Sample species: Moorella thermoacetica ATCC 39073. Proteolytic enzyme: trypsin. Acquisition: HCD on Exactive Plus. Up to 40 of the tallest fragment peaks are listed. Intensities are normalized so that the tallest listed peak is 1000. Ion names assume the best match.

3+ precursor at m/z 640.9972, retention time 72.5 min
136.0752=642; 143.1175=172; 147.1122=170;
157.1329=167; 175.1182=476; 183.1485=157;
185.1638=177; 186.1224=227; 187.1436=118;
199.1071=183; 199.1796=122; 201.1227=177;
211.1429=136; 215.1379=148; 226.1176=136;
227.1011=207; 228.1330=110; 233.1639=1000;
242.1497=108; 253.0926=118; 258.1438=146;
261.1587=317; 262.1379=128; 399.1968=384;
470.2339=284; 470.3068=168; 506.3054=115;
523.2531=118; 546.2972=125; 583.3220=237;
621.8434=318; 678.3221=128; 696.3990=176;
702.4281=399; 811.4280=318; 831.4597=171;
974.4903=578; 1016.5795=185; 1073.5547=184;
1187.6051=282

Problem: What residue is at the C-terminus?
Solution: Lysine [K].

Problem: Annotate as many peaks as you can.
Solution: [(147.1122, "y1 +K"), (262.1379, "y2 +D"), (399.1968, "y3 +H"), (470.2339, "y4 +A"), (583.3220, "y5 +L"), (696.3990, "y6 +L"), (811.4280, "y7 +D"), (974.4903, "y8 +Y"), (1073.5547, "y9 +V"), (1187.6051, "y10 +N"), (261.1587, "b2 +FL"), (233.1639, "a2"), (187.1436, "int(LT-CO)"), (215.1379, "int(LT)"), (228.1330, "int(IN)"), (253.0926, "int(HD)"), (136.0752, "immonium Y")]

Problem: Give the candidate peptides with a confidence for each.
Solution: FLTSDGINVYDLLAHDK 99%

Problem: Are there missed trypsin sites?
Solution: There are none.

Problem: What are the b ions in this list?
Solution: b2.

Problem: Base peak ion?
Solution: That's a2 at m/z 233.1639, in other words the first 2 residues (FL), charge 1+, minus CO.